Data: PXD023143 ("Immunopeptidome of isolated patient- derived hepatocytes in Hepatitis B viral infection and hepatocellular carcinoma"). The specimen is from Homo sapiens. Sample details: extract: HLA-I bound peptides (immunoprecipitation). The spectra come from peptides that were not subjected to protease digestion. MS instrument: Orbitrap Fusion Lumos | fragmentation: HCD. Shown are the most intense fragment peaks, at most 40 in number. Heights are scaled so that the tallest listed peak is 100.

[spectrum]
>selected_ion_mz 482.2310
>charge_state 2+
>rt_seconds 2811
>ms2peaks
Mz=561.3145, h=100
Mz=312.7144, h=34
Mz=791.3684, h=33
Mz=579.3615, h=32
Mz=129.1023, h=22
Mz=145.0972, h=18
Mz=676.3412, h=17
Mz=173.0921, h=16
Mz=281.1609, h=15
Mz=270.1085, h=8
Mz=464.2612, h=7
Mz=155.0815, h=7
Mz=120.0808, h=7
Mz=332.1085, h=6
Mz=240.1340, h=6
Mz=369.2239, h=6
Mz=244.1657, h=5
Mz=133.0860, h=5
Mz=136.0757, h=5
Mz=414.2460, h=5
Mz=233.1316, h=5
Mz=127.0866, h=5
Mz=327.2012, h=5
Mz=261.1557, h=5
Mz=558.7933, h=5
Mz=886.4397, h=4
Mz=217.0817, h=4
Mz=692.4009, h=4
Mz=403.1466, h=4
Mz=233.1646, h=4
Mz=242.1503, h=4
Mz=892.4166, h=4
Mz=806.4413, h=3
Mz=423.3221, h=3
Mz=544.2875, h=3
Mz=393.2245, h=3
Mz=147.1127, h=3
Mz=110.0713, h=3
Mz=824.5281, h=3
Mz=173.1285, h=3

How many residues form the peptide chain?
The peptide is 9 residues long.

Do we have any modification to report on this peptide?
Modifications to report: none.

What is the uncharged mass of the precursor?
962.447 Da. Working: subtract the proton mass 1.00728 from the m/z, then multiply by 2.

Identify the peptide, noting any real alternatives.
ATDDPAARF
Probability: 0.99

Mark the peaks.
561.3145: y5, 791.3684: y7, 145.0972: a2, 676.3412: y6, 173.0921: b2, 281.1609: y5^2, 270.1085: b3-H2O, 464.2612: y4, 155.0815: b2-H2O, 120.0808: imm. F, 332.1085: internal TDD, 240.1340: internal PAA, 217.0817: internal TD, 403.1466: b4, 892.4166: y8, 544.2875: y5-NH3, 393.2245: y3

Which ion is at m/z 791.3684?
m/z 791.3684 is identified as y7, representing the last 7 residues (DDPAARF), charge 1+.

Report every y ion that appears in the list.
y3, y4, y5, y6, y7 and y8.